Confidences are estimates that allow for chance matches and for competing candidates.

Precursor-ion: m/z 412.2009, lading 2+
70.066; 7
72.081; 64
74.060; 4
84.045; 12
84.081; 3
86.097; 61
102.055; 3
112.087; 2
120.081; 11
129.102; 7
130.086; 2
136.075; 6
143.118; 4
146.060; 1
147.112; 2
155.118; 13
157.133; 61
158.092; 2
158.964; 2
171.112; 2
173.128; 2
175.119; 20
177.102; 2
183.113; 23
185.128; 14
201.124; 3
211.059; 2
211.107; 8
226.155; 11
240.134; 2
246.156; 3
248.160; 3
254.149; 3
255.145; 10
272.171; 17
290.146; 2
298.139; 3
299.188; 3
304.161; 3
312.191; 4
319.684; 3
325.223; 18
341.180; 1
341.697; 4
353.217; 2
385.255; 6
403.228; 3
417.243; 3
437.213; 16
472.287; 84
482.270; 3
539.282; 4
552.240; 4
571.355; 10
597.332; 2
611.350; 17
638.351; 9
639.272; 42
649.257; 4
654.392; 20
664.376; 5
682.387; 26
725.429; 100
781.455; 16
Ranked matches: {"ALSDFDR": "secure"}
Mods: none
Theoretical neutral mass: 822.3872 Da
Precursor error: +0.1 ppm
Source protein: Uncharacterized protein (NVIE_028080, A0A060HKP0)
Taxon: Nitrososphaera viennensis
Precursor neutral mass: 822.387 Da
Residues whose order the peaks leave open: A1-L2
Interpreted peaks:
70.066; 7 <n/a>
72.081; 64 <n/a>
74.060; 4 <n/a>
84.045; 12 <n/a>
84.081; 3 <n/a>
86.097; 61 <imm L/I>
102.055; 3 <n/a>
112.087; 2 <imm R-17>
120.081; 11 <imm F>
129.102; 7 <n/a>
130.086; 2 <n/a>
136.075; 6 <n/a>
143.118; 4 <n/a>
146.060; 1 <n/a>
147.112; 2 <n/a>
155.118; 13 <n/a>
157.133; 61 <a2>
158.092; 2 <y1-17>
158.964; 2 <n/a>
171.112; 2 <n/a>
173.128; 2 <n/a>
175.119; 20 <y1>
177.102; 2 <n/a>
183.113; 23 <n/a>
185.128; 14 <b2>
201.124; 3 <n/a>
211.059; 2 <n/a>
211.107; 8 <n/a>
226.155; 11 <n/a>
240.134; 2 <n/a>
246.156; 3 <n/a>
248.160; 3 <n/a>
254.149; 3 <b3-18>
255.145; 10 <n/a>
272.171; 17 <n/a>
290.146; 2 <y2>
298.139; 3 <n/a>
299.188; 3 <n/a>
304.161; 3 <n/a>
312.191; 4 <n/a>
319.684; 3 <n/a>
325.223; 18 <n/a>
341.180; 1 <n/a>
341.697; 4 <n/a>
353.217; 2 <n/a>
385.255; 6 <n/a>
403.228; 3 <n/a>
417.243; 3 <n/a>
437.213; 16 <y3>
472.287; 84 <n/a>
482.270; 3 <n/a>
539.282; 4 <n/a>
552.240; 4 <y4>
571.355; 10 <n/a>
597.332; 2 <n/a>
611.350; 17 <n/a>
638.351; 9 <n/a>
639.272; 42 <y5>
649.257; 4 <n/a>
654.392; 20 <n/a>
664.376; 5 <n/a>
682.387; 26 <n/a>
725.429; 100 <n/a>
781.455; 16 <n/a>

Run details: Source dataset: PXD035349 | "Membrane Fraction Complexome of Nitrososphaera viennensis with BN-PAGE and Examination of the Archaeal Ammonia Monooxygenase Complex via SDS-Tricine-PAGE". The analysed material came from Nitrososphaera viennensis EN76. Membrane fractions were isolated by ultracentrifugation, solubilised with DDM and separated by 3-12% BN-PAGE or 15% SDS-Tricine-PAGE. Gel bands were reduced, alkylated and digested with trypsin, chymotrypsin or GluC, then desalted on C18 StageTips. Analysis by nanoLC-MS/MS on a Q Exactive HF-X with HCD. Sample conditions: strain: EN76; material: membrane fraction; medium: freshwater medium with ammonium chloride and pyruvate; setting: continuous bioreactor culture; extract: n-dodecyl-beta-D-maltoside solubilised membrane proteins, gel bands. enzyme=trypsin. These are deconvoluted peaks, so an ion of higher charge, the precursor included, can appear at its 1+ m/z.